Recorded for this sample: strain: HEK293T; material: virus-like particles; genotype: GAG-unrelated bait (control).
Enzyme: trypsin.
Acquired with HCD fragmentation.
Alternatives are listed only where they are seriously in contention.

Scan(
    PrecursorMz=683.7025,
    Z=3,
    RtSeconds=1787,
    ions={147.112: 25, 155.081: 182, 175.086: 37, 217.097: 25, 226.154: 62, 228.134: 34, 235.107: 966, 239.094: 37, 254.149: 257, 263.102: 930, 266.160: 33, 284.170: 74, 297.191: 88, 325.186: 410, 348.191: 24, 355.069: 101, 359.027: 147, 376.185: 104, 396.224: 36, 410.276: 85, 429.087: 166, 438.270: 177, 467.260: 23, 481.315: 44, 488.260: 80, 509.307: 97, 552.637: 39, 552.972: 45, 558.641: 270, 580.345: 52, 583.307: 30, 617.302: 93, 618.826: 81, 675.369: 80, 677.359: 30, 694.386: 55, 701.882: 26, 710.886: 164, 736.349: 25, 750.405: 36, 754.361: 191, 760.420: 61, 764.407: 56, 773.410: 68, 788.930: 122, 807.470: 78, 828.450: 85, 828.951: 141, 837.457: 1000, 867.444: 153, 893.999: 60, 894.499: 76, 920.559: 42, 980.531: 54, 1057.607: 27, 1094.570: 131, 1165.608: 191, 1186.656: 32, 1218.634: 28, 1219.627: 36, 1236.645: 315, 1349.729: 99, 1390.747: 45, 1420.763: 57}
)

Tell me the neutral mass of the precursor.
It is 2048.086 Da, since (m/z − 1.00728) × 3 gives that value.

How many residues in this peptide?
19 amino acid residues.

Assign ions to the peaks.
- 147.11: y1 +K
- 284.17: y2 +H
- 488.26: y4 +GF
- 617.30: y5 +E
- 754.36: y6 +H
- 867.44: y7 +I
- 980.53: y8 +I
- 1094.57: y9 +N
- 1165.61: y10 +A
- 583.31: y10 2+
- 1236.65: y11 +A
- 618.83: y11 2+
- 1349.73: y12 +I
- 675.37: y12 2+
- 1420.76: y13 +A
- 710.89: y13 2+
- 760.42: y14 2+ +V
- 788.93: y15 2+ +G
- 837.46: y16 2+ +P
- 558.64: y16 3+
- 894.00: y17 2+ +I
- 263.10: b2 +DF
- 376.19: b3 +I
- 266.16: y2-H2O
- 736.35: y6-H2O
- 1218.63: y11-H2O
- 1219.63: y11-NH3
- 701.88: y13-H2O 2+
- 828.45: y16-H2O 2+
- 828.95: y16-NH3 2+
- 235.11: a2
- 348.19: a3
- 155.08: int PG
- 228.13: int NI
- 254.15: int PGV
- 325.19: int PGVA
- 438.27: int PGVAI
- 509.31: int PGVAIA
- 894.50: y17 2+ iso1

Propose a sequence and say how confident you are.
1. DFIPGVAIAANIIHEGFHK, confident, 99%